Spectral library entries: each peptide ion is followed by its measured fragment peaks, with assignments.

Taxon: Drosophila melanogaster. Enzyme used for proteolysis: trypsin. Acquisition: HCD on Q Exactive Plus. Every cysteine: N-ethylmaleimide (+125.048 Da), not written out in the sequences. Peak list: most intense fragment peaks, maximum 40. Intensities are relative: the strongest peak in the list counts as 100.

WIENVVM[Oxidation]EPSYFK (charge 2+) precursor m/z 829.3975
120.081 (16) = Imm-F;
129.103 (14) = y1-H2O+;
130.065 (9);
136.076 (16) = Imm-Y;
143.118 (19);
147.113 (11) = y1+;
159.092 (26) = Imm-W;
171.113 (13);
173.129 (7);
185.128 (7);
200.141 (7);
201.123 (8);
244.093 (8) = internal EN;
255.149 (24);
272.176 (100) = a2+;
283.144 (9);
286.140 (10);
294.182 (10) = y2+;
300.171 (30) = b2+;
429.214 (11) = b3+;
464.280 (9);
468.287 (19);
526.231 (7) = b4-NH3+;
543.258 (7) = b4+;
614.331 (7);
625.299 (8) = b5-NH3+;
641.330 (31) = y5+;
725.428 (7);
770.373 (11) = y6+;
917.407 (22) = y7+;
935.566 (11);
952.480 (13) = y8-CH4SO+;
1016.476 (50) = y8+;
1115.539 (11) = y9+;
1165.590 (7) = y10-CH4SO+;
1212.685 (9);
1220.703 (12);
1229.588 (19) = y10+;
1294.633 (13) = y11-CH4SO+;
1358.631 (39) = y11+
Confidence: fairly high, 90%

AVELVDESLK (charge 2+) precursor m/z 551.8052
84.045 (6) = Imm-E-H2O;
84.082 (7) = Imm-K-NH3;
86.097 (40) = Imm-L/I;
97.239 (7);
102.055 (9) = Imm-E;
110.072 (8);
120.081 (27);
129.103 (24) = y1-H2O+;
136.076 (6);
137.117 (7);
143.118 (100) = a2+;
147.113 (7) = y1+;
155.082 (7);
171.113 (64) = b2+;
175.119 (5);
185.128 (5);
197.128 (5);
215.139 (8) = internal EL-CO;
229.118 (5) = internal VE;
243.134 (5) = internal EL;
300.156 (21) = b3+;
347.229 (6) = y3+;
399.210 (5);
413.240 (6) = b4+;
471.797 (9);
476.273 (9) = y4+;
478.349 (11);
480.803 (49);
574.294 (6);
591.299 (24) = y5+;
643.857 (7);
648.455 (6);
690.367 (27) = y6+;
803.451 (23) = y7+;
806.528 (5);
836.475 (9);
837.478 (12);
863.545 (7);
914.482 (7) = y8-H2O+;
932.494 (45) = y8+
Confidence: high, 99%

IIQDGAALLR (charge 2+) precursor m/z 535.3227
84.045 (6) = Imm-Q-NH3;
86.097 (100) = Imm-L/I;
101.071 (18) = Imm-Q;
102.055 (6);
110.072 (7);
120.081 (9);
129.102 (24);
136.076 (7);
137.117 (6);
155.127 (6);
169.134 (12);
175.119 (10) = y1+;
197.129 (39);
199.181 (77) = a2+;
201.124 (11);
227.176 (26) = b2+;
229.119 (7);
242.150 (9) = internal IQ;
244.093 (6) = internal QD;
269.170 (8);
288.203 (7) = y2+;
299.062 (7);
310.212 (28);
400.267 (12);
401.289 (5) = y3+;
406.229 (9);
413.233 (27) = y8-H2O++;
422.238 (7) = y8++;
423.297 (10);
472.324 (11) = y4+;
478.793 (23);
600.384 (21) = y6+;
647.372 (17);
715.411 (31) = y7+;
760.456 (14);
826.444 (8) = y8-NH3+;
828.496 (9);
843.469 (61) = y8+;
873.541 (6);
956.558 (5) = y9+
Confidence: high, 99%